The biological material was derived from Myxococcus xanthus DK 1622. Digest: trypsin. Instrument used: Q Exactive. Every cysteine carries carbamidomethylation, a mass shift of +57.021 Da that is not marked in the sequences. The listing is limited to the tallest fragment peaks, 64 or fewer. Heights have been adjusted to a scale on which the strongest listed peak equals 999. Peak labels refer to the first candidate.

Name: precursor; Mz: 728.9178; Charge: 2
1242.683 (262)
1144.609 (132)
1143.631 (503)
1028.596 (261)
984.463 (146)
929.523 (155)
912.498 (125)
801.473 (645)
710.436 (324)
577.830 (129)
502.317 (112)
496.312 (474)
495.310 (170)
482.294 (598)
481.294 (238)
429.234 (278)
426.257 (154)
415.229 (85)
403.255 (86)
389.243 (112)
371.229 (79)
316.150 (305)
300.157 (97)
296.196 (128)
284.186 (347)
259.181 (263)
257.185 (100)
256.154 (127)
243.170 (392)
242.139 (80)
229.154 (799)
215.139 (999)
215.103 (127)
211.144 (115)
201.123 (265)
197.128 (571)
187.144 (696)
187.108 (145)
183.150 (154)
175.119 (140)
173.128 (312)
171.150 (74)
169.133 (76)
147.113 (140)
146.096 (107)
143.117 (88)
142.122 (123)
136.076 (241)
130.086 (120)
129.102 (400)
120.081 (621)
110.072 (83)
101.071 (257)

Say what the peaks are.
147.113 = y1 +K; 389.243 = y3 +EL; 502.317 = y4 +L; 801.473 = y7 +GEI; 929.523 = y8 +Q; 1028.596 = y9 +V; 1143.631 = y10 +D; 1242.683 = y11 +V; 215.139 = b2 +IT; 429.234 = b4 +VD; 129.102 = y1-H2O; 130.086 = y1-NH3; 243.170 = y2-NH3; 371.229 = y3-H2O; 912.498 = y8-NH3; 197.128 = b2-H2O; 296.196 = b3-H2O; 187.144 = a2; 173.128 = internal TV-CO; 187.108 = internal VD-CO; 201.123 = internal TV; 215.103 = internal VD; 300.157 = internal GEI; 316.150 = internal TVD; 101.071 = imm(Q)

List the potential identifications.
ITVDVQGEILELK
Probability correct: 99%
Lower-ranked matches: none

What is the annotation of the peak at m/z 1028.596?
m/z 1028.596 represents y9, namely the last 9 residues (VQGEILELK), charge 1+.